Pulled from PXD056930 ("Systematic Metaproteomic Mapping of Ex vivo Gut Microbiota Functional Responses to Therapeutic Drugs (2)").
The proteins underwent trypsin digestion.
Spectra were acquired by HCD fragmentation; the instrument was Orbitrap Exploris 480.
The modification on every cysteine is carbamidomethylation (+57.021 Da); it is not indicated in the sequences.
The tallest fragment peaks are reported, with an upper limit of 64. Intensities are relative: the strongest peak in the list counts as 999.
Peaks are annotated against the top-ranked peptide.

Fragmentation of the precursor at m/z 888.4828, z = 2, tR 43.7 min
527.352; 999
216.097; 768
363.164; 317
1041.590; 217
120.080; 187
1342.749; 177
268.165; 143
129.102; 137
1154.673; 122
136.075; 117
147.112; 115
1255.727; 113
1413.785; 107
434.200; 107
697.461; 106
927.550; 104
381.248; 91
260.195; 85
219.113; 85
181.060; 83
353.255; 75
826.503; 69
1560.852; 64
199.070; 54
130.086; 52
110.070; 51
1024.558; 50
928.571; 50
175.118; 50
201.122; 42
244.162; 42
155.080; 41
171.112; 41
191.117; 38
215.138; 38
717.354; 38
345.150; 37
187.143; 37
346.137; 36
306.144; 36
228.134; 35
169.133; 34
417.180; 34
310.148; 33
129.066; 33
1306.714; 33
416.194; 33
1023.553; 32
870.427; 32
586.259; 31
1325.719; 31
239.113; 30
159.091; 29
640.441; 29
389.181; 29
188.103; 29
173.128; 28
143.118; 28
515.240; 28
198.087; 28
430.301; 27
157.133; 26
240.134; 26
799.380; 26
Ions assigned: [(147.112, "y1 +K"), (260.195, "y2 +I"), (430.301, "y4 +GL"), (527.352, "y5 +P"), (640.441, "y6 +I"), (697.461, "y7 +G"), (826.503, "y8 +E"), (927.550, "y9 +T"), (1041.590, "y10 +N"), (1154.673, "y11 +L"), (1255.727, "y12 +T"), (1342.749, "y13 +S"), (1413.785, "y14 +A"), (1560.852, "y15 +F"), (216.097, "b2 +SQ"), (363.164, "b3 +F"), (434.200, "b4 +A"), (129.102, "y1-H2O"), (130.086, "y1-NH3"), (1024.558, "y10-NH3"), (1325.719, "y13-NH3"), (198.087, "b2-H2O"), (199.070, "b2-NH3"), (345.150, "b3-H2O"), (346.137, "b3-NH3"), (416.194, "b4-H2O"), (417.180, "b4-NH3"), (717.354, "b7-H2O"), (188.103, "a2"), (143.118, "internal GI-CO"), (155.080, "internal PG"), (171.112, "internal GI"), (187.143, "internal TL-CO"), (191.117, "internal FA-CO"), (215.138, "internal TL"), (219.113, "internal FA"), (228.134, "internal LN"), (268.165, "internal GIP"), (306.144, "internal FAS"), (381.248, "internal IPGL"), (120.080, "Imm-F")]
Candidates, best first:
1. SQFASTLNTEGIPGLIK, near certain, 99%
Mods: none
Molecular formula: C79H130N20O26
Calculated mass: 1774.9465 Da
Mass error: +2.6 ppm
Explained intensity: 84%
Bond coverage: 14 of 16
Residues the ladder does not order: S1-Q2, G14-L15